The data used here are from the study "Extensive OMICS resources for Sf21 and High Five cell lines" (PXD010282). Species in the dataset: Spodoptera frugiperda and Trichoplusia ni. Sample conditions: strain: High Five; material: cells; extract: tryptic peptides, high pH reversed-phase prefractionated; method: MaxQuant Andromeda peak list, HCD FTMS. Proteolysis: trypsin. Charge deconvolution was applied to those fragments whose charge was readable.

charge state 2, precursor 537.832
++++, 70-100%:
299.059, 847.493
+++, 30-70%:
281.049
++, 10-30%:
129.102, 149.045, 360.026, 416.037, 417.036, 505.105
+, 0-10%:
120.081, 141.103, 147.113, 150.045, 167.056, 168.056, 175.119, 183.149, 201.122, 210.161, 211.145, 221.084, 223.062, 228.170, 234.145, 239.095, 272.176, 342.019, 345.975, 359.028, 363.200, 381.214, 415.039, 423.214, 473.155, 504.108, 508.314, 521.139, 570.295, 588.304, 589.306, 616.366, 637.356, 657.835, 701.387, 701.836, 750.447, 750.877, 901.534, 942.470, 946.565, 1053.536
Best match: KVPLETFIK
Chance of being right: 0.99
Modified residues: none
Elemental formula: C52H87N11O13
Intensity explained: 31%
Bond coverage: 6 of 8
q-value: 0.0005
Protein match: Uncharacterized protein LOC113494674 (LOC113494674, A0A7E5VKN5)
Protein's organism: Trichoplusia ni
Peak labels: imm F = 120.08 | y1-H2O = 129.10 | y1 = 147.11 | b2-H2O = 210.16 | b2-NH3 = 211.15 | b2 = 228.17 | y4 = 508.31 | internal-PLETF = 588.30 | y5 = 637.36 | internal-PLETFI = 701.39 | y6 = 750.45 | y7 = 847.49 | y8 = 946.57